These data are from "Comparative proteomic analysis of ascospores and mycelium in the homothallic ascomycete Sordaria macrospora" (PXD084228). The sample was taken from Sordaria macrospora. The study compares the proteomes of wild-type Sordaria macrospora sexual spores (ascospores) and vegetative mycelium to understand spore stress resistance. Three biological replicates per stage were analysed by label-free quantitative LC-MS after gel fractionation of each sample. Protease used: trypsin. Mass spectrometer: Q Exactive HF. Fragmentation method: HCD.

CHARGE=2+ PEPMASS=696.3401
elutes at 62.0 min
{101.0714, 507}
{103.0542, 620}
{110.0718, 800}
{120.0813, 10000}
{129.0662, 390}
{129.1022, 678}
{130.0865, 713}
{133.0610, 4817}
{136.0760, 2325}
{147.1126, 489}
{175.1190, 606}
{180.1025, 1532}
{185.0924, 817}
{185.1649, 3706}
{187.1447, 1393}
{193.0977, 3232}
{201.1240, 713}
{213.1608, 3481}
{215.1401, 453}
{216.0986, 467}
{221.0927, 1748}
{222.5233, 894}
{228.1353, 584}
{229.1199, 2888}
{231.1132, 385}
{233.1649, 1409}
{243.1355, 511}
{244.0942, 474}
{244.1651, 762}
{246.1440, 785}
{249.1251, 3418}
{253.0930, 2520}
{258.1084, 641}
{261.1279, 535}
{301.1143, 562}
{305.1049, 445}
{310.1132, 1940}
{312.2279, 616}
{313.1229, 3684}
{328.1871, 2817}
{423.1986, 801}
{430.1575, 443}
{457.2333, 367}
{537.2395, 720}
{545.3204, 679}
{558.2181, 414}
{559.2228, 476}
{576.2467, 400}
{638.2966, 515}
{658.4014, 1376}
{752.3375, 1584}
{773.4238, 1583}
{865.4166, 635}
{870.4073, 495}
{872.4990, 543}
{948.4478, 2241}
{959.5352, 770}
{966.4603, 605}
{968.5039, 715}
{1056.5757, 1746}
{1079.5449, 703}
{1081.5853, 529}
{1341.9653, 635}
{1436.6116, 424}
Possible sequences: {"DHGINTNLTLM(ox)F": "99%"}
Chemical formula: C60H94N16O20S; Matched intensity: 36%; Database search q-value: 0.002
Identified fragments: {"120.0813": "immonium F", "313.1229": "y(2)+", "249.1251": "y(2)-CH4SO+", "253.0930": "b(2)+", "948.4478": "b(9)-H2O+", "310.1132": "b(3)+", "752.3375": "b(7)+", "423.1986": "b(4)+", "110.0718": "immonium H", "537.2395": "b(5)+", "1079.5449": "b(10)+", "865.4166": "b(8)+", "966.4603": "b(9)+", "638.2966": "b(6)+"}